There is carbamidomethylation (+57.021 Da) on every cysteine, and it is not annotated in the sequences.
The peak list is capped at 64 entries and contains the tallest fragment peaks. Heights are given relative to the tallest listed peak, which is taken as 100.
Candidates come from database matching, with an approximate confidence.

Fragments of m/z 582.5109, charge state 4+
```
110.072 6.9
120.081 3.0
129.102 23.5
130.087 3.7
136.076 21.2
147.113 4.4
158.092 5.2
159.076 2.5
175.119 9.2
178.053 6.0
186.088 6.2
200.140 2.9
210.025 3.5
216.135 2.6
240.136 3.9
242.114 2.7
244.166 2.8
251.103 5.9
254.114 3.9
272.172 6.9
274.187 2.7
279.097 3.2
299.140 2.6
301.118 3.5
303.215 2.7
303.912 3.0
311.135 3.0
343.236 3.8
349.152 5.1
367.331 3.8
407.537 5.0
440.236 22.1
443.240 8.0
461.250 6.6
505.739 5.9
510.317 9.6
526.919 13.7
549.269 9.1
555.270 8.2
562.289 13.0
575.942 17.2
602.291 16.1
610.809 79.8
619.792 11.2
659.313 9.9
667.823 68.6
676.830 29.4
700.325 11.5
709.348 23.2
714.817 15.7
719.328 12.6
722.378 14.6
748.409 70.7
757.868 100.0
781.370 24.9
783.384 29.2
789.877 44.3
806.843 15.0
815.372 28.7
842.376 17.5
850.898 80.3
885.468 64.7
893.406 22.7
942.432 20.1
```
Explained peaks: 850.898 [y15++] | 610.809 [y11-H2O++] | 748.409 [y7] | 667.823 [y12-H2O++] | 885.468 [y8] | 676.830 [y12++] | 815.372 [y14++] | 136.076 [Imm-Y] | 842.376 [y15-NH3++] | 562.289 [y10++] | 175.119 [y1] | 443.240 [y8++] | 272.172 [y2] | 110.072 [Imm-H] | 186.088 [b2] | 251.103 [internal-DY-CO] | 158.092 [a2] | 349.152 [internal-YAN] | 301.118 [b3] | 279.097 [internal-DY] | 200.140 [internal-AK]
Candidates, best first: {"NADYYANYNDTHHGYGAKPR": 0.99}
Modifications: none
Calculated monoisotopic mass: 2326.0152 Da
Precursor mass error: -0.3 ppm
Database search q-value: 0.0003
Observed mass: 2326.014 Da

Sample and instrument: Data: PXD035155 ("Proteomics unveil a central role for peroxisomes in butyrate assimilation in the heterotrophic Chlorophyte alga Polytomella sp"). Material from Polytomella sp. SAG 198.80 was analysed. Recorded for this sample: strain: SAG 198.80; material: cells; medium: HBP medium with butyrate (1 gC/L); time: exponential growth phase. The protease used was trypsin. The experiment used Q Exactive HF as its mass spectrometer.